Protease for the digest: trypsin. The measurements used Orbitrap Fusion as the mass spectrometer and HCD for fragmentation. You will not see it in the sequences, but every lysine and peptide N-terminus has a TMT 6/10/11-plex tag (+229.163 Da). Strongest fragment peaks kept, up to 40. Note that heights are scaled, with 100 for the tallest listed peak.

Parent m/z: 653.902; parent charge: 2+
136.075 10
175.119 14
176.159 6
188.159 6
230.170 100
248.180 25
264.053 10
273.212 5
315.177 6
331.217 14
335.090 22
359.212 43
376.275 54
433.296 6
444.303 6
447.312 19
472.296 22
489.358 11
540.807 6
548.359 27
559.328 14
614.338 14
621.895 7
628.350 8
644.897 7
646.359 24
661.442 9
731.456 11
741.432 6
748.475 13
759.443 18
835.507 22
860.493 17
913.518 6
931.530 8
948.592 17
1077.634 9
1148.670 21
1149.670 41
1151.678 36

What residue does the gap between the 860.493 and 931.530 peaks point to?
The interval measures 71.037 and matches alanine (A), residue mass 71.037.

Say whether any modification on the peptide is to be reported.
No, nothing to report.

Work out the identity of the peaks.
376.275,y1 +K
447.312,y2 +A
548.359,y3 +T
661.442,y4 +I
748.475,y5 +S
835.507,y6 +S
948.592,y7 +L
359.212,b1 +E
472.296,b2 +L
559.328,b3 +S
646.359,b4 +S
759.443,b5 +I
860.493,b6 +T
931.530,b7 +A
731.456,y5-NH3
628.350,b4-H2O
741.432,b5-H2O
913.518,b7-H2O
331.217,a1
444.303,a2
644.897,precursor-H2O^2
230.170,intact tag

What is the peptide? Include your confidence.
ELSSITAK
Match probability: 0.99

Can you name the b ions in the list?
b1, b2, b3, b4, b5, b6 and b7.